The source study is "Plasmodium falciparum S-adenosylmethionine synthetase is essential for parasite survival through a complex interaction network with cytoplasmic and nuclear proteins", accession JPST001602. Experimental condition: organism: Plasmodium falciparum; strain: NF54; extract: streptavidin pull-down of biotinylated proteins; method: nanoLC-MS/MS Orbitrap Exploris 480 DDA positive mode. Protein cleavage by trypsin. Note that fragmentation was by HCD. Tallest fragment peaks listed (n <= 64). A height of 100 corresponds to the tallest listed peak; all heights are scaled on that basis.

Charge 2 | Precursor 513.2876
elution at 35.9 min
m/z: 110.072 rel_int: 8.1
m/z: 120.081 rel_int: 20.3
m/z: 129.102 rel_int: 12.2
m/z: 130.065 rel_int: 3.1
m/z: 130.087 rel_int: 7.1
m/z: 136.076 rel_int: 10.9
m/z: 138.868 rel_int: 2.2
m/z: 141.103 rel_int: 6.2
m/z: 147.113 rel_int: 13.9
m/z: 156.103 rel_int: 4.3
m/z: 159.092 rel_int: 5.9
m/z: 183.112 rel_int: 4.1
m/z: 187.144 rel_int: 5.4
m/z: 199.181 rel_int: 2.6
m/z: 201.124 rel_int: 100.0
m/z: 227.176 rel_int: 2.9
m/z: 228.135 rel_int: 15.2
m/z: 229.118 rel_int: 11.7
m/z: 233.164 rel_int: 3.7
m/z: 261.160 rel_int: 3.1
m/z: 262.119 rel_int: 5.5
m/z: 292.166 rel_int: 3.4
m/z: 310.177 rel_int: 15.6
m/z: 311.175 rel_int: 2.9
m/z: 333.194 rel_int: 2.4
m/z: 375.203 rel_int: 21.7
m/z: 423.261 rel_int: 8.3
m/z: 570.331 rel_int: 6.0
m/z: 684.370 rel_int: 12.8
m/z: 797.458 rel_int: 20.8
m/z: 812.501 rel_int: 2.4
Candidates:
1. DIINFIYK, probability 0.99
Formula: C50H76N10O13; Monoisotopic mass: 1024.5593 Da; Mass error: +1.3 ppm; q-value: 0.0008; Measured neutral mass: 1024.561 Da; Order not shown by the fragments: D1-I2
Fragment matches: {"Imm-F": 120.081, "y1-H2O": 129.102, "y1-NH3": 130.087, "Imm-Y": 136.076, "y1": 147.113, "internal-II-CO": 199.181, "a2": 201.124, "internal-II": 227.176, "internal-IN": 228.135, "b2": 229.118, "internal-FI-CO": 233.164, "internal-FI": 261.160, "internal-NF": 262.119, "y2-H2O": 292.166, "y2": 310.177, "internal-INF": 375.203, "y3": 423.261, "y4": 570.331, "y5": 684.370, "y6": 797.458}